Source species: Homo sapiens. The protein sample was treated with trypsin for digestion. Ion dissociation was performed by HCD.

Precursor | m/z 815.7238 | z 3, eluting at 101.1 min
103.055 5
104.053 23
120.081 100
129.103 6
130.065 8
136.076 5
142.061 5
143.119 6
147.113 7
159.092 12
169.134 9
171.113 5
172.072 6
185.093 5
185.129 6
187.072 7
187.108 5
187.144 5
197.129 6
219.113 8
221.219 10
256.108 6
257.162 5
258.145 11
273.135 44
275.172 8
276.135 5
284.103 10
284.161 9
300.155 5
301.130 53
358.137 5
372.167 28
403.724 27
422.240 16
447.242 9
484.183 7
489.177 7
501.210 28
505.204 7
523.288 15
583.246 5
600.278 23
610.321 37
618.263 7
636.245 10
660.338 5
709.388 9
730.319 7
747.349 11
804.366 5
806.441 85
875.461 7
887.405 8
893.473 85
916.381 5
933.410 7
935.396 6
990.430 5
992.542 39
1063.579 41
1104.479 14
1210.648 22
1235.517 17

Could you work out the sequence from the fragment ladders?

The precursor has m/z 815.7238 and charge 3+, which gives a neutral mass of 2444.150 Da.

y ladder, read from the C-terminal end, beginning with water plus a proton (19.018):
y1 147.113: +128.095 = K
y2 275.172: +128.059 = Q
y3 422.240: +147.068 = F
y4 523.288: +101.048 = T
y5 610.321: +87.033 = S
y6 709.388: +99.067 = V
y7 806.441: +97.053 = P
y8 893.473: +87.032 = S
y9 992.542: +99.069 = V
y10 1063.579: +71.037 = A
y11 1210.648: +147.069 = F
From the final y ion to the whole peptide (MH+): 1234.51 = a stretch of undetermined residues

From the N-terminus, the b series, with one proton (1.007) as its origin:
b2 301.130: +300.123 = perhaps H + Y, or N + W (order unknown)
b3 372.167: +71.037 = A
b4 501.210: +129.043 = E
b5 600.278: +99.068 = V
b6 747.349: +147.071 = F
b7 804.366: +57.017 = G
b8 933.410: +129.044 = E
b9 990.430: +57.020 = G
b10 1104.479: +114.049 = N
b11 1235.517: +131.038 = M

These steps get as far as {300.123}AEVFGEGNMFAVSPVSTFQK, leaving the gaps open.

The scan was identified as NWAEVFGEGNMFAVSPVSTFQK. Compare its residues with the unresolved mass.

NW accounts for the 300.123 gap (calc. 300.122).
The whole peptide comes to 2444.147 Da, against 2444.150 measured.

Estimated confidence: firm
Explained peaks:
| m/z | ion |
|---|---|
| 120.081 | Imm-F |
| 893.473 | y8 |
| 806.441 | y7 |
| 301.130 | b2 |
| 273.135 | a2 |
| 1063.579 | y10 |
| 992.542 | y9 |
| 610.321 | y5 |
| 501.210 | b4 |
| 372.167 | b3 |
| 403.724 | y7++ |
| 104.053 | Imm-M |
| 600.278 | b5 |
| 1210.648 | y11 |
| 1235.517 | b11 |
| 422.240 | y3 |
| 523.288 | y4 |
| 1104.479 | b10 |
| 159.092 | Imm-W |
| 258.145 | y2-NH3 |
| 747.349 | b6 |
| 284.103 | b2-NH3 |
| 284.161 | int. VSP |
| 709.388 | y6 |
| 169.134 | int. PV-CO |
| 447.242 | y8++ |
| 219.113 | int. FA |
| 275.172 | y2 |
| 147.113 | y1 |
| 484.183 | b4-NH3 |
| 187.072 | int. GE |
| 875.461 | y8-H2O |
| 730.319 | b6-NH3 |
| 933.410 | b8 |
| 197.129 | int. PV |
| 143.119 | int. AV-CO |
| 172.072 | int. GN |
| 129.103 | y1-H2O |
| 171.113 | int. AV |
| 358.137 | int. GEGN |
| 660.338 | int. PVSTFQ |
| 300.155 | int. AEV |
| 276.135 | int. FQ |
| 187.108 | int. VS |
| 990.430 | b9 |
| 916.381 | b8-NH3 |
| 583.246 | b5-NH3 |
| 257.162 | y2-H2O |
| 185.093 | int. SP |
| 804.366 | b7 |